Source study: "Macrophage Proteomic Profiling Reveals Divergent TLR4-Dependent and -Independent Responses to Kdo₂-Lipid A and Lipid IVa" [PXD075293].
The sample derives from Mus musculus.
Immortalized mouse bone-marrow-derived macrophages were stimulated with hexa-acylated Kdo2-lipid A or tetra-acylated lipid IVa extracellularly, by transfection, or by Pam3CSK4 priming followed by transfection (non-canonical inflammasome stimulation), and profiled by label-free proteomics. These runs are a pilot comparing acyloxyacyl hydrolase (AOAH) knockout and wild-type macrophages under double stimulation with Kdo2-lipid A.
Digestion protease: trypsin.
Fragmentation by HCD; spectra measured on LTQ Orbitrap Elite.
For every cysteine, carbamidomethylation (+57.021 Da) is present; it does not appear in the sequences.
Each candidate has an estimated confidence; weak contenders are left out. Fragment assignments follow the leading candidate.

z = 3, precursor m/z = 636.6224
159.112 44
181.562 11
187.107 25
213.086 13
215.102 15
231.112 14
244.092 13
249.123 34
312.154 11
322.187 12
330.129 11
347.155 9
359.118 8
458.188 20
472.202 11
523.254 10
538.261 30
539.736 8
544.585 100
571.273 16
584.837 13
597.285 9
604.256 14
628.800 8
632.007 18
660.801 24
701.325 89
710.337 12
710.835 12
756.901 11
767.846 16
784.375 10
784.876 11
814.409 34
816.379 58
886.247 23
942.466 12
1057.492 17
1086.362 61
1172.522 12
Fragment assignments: 249.123 [a2] | 312.154 [internal PDV] | 539.736 [y9²⁺] | 544.585 [y14³⁺] | 604.256 [y10²⁺] | 628.800 [y11-CH4SO²⁺] | 660.801 [y11²⁺] | 701.325 [y12-H2O²⁺] | 710.337 [y12²⁺] | 710.835 [y12²⁺ M+1] | 767.846 [y13²⁺] | 784.375 [y14-CH4SO²⁺] | 784.876 [y14-CH4SO²⁺ M+1] | 816.379 [y14²⁺]
Interpretation: EFPDVLECTM(ox)SHAVEK (0.90)
Calculated mass: 1906.8441 Da | Error: +0.7 ppm | Matched intensity: 46% | Cleavages seen: 6 of 15 | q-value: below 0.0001 | Taxon: Mus musculus | Order taken from the database: E1-F2, C8-K16
Likely also present: VDDQIYSEFR [z=2] - 215.102 [b2] | 322.187 [y2] | 330.129 [b3] | 458.188 [b4] | 538.261 [y4] | 571.273 [b5] | 814.409 [y6] | 942.466 [y7] | 1057.492 [y8] | 1172.522 [y9]